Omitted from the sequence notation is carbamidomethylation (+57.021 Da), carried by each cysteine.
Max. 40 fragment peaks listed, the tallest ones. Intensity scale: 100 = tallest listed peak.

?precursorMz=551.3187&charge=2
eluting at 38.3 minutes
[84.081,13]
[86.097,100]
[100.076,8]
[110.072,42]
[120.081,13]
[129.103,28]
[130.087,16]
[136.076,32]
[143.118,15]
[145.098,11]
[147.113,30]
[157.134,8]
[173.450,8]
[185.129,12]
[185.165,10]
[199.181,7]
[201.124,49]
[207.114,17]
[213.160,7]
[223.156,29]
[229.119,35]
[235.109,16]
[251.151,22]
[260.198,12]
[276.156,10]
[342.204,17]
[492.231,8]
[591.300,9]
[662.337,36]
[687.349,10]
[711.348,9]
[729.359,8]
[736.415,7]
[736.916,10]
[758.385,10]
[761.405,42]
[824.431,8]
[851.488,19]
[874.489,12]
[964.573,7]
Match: HIDYISIIK (near certain, 99%)
Mods: none | Share of listed intensity explained: 56% | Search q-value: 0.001 | Residues whose order the peaks leave open: D3-S6
Fragment annotation:
84.08	imm K-17
86.10	imm L/I
110.07	imm H
129.10	y1-18
130.09	y1-17
136.08	imm Y
147.11	y1
201.12	internal IS
223.16	a2
251.15	b2
260.20	y2
711.35	b6-18
729.36	b6
824.43	b7-18
851.49	y7
964.57	y8
Apparently also in the isolation window: DLIVAVTDEK/2 at m/z 551.80, with b2 229.12, y2 276.16, b3 342.20, y4 492.23, y5 591.30, y6 662.34, y7 761.41, y8 874.49

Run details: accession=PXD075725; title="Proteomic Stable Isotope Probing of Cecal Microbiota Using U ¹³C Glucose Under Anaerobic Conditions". Experimental condition: organism: mouse cecal microbiota; treatment: 100% U-13C glucose labelling; medium: deoxygenated M9 medium with 0.3 g/L sodium thioglycolate; setting: anaerobic incubation. enzyme=trypsin. Data were collected with HCD fragmentation on Orbitrap Fusion Lumos.